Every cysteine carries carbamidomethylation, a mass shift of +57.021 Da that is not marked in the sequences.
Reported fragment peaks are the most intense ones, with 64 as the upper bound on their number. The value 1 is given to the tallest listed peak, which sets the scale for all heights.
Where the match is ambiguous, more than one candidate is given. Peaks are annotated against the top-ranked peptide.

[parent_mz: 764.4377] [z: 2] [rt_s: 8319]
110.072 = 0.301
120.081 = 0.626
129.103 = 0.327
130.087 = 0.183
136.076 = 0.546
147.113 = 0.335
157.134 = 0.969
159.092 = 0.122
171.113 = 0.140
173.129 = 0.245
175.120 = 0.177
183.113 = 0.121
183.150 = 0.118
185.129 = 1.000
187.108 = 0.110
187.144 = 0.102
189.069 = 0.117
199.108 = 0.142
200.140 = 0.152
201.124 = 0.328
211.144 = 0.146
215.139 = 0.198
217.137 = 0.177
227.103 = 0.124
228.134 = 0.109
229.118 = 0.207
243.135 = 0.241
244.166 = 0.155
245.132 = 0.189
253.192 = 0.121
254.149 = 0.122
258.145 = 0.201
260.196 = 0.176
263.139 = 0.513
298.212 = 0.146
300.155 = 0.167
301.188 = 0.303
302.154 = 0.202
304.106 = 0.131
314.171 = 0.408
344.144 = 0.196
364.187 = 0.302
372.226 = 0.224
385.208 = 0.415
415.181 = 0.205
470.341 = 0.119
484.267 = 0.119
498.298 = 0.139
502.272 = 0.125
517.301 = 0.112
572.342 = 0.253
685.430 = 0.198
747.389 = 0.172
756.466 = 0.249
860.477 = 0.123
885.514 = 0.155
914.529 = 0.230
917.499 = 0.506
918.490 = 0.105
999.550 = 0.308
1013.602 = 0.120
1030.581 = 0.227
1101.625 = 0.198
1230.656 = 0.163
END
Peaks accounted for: 147.113 y1+ | 260.196 y2+ | 517.301 y4+ | 747.389 y6+ | 860.477 y7+ | 917.499 y8+ | 1030.581 y9+ | 1101.625 y10+ | 1230.656 y11+ | 185.129 b2+ | 298.212 b3+ | 498.298 b5+ | 129.103 y1-H2O+ | 130.087 y1-NH3+ | 157.134 a2+ | 314.171 AIE internal | 385.208 AIEA internal
ID: IAIEALGLTEEQLK [0.99]
Mods: none
Elemental formula: C68H118N16O23
Precursor mass error: +3.4 ppm
Share of listed intensity explained: 37%
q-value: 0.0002
Protein match: NADPH-dependent diflavin oxidoreductase 1 (fre-1, M1ZMI3)
Location: 262-275
Precursor neutral mass: 1526.861 Da
Further peaks fit a co-eluting peptide: ALDDLNEALSLAGPK [z=2] - 244.166 y2+ | 300.155 b3+ | 301.188 y3+ | 372.226 y4+ | 415.181 b4+ | 572.342 y6+ | 685.430 y7+ | 756.466 y8+ | 999.550 y10+

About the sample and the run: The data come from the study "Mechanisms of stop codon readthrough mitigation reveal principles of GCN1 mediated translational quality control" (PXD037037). The study covers Caenorhabditis elegans and Homo sapiens. Proteins were proteolysed with trypsin. Fragmentation by HCD; spectra measured on Q Exactive HF.